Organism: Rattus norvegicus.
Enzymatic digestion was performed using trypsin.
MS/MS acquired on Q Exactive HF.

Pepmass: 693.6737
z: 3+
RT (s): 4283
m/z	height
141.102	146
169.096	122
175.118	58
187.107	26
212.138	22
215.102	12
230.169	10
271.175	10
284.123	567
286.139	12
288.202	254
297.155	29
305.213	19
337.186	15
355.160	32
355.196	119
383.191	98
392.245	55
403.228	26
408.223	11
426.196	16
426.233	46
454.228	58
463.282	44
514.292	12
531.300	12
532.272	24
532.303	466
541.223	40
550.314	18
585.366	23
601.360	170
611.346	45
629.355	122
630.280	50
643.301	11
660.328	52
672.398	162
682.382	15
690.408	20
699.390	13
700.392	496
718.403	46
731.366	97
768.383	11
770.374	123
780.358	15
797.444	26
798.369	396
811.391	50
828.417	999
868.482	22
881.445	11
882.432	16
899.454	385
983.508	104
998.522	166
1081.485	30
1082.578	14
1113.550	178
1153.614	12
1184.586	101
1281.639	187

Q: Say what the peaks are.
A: y1 +R at 175.12; y2 +L at 288.20; y3 +D at 403.23; y4 +E at 532.27; y5 +Q at 660.33; y6 +A at 731.37; y7 +P at 828.42; y8 +A at 899.45; y9 +V at 998.52; y10 +D at 1113.55; y11 +A at 1184.59; y12 +P at 1281.64; b1 +[TMTpro]-S at 392.25; b2 +A at 463.28; b3 +S[Phospho] at 630.28; b5 +PA at 798.37; b8 +PAD at 1081.49; y2-NH3 at 271.18; y5-NH3 at 643.30; y7-NH3 at 811.39; y8-H2O at 881.45; y8-NH3 at 882.43; b3-H3PO4 at 532.30; b4-H3PO4 at 629.36; b5-H3PO4 at 700.39; b5-H2O at 780.36; b6-H3PO4 at 797.44; b7-H3PO4 at 868.48; b8-H3PO4 at 983.51; b9-H3PO4 at 1082.58; b10-H3PO4 at 1153.61; a5 at 770.37; internal-PA-CO at 141.10; internal-PA at 169.10; internal-DV-CO at 187.11; internal-DV at 215.10; internal-PAD at 284.12; internal-ADV at 286.14; internal-PAQ at 297.16; internal-PAPA at 337.19; internal-APAD at 355.16; internal-PADV at 383.19; internal-PAQE at 426.20; internal-PADVA at 454.23; internal-PAQED at 541.22; tag ion at 305.21

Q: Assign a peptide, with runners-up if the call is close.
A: [TMTpro]-SAS[Phospho]PAPADVAPAQEDLR [near certain, 99%]

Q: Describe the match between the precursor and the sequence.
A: The m/z calculates to 693.6741, so the error is -0.6 ppm.

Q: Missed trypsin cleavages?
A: No.

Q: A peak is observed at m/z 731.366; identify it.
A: The peak at m/z 731.366 belongs to y6, i.e. the last 6 residues (AQEDLR), charge 1+.